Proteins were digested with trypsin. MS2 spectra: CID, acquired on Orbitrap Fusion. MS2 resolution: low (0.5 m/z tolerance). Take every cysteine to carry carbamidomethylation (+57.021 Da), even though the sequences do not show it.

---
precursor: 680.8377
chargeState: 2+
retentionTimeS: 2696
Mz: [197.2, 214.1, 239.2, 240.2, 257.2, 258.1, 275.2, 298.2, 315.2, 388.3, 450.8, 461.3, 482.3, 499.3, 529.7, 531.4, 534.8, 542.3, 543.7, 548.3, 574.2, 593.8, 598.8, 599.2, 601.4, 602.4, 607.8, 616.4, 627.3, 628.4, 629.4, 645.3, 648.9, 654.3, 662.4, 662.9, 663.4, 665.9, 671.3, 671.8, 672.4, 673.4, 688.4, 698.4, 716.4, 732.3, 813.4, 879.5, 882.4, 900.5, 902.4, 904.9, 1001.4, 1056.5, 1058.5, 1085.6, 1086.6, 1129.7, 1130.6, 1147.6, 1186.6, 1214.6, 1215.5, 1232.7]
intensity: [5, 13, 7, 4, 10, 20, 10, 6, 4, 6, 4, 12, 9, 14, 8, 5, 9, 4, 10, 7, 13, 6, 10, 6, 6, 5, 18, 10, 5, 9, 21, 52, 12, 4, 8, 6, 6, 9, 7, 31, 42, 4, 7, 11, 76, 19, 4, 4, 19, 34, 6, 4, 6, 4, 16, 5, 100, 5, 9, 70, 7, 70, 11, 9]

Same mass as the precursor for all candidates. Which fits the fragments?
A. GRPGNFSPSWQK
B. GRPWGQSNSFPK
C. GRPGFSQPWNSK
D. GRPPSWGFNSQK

A: GRPGNFSPSWQK.

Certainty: high, 99%
Fragment annotation:
275.2 y2
461.3 y3
548.3 y4
645.3 y5
732.3 y6
879.5 y7
1147.6 y10
574.2 y10 2+
214.1 b2
482.3 b5
629.4 b6
716.4 b7
813.4 b8
900.5 b9
1086.6 b10
543.7 b10 2+
1214.6 b11
607.8 b11 2+
257.2 y2-H2O
258.1 y2-NH3
627.3 y5-H2O
628.4 y5-NH3
1129.7 y10-H2O
1130.6 y10-NH3
197.2 b2-NH3
698.4 b7-H2O
882.4 b9-H2O
601.4 a6
688.4 a7
1058.5 a10
1186.6 a11
671.8 precursor-H2O 2+
1215.5 b11 13C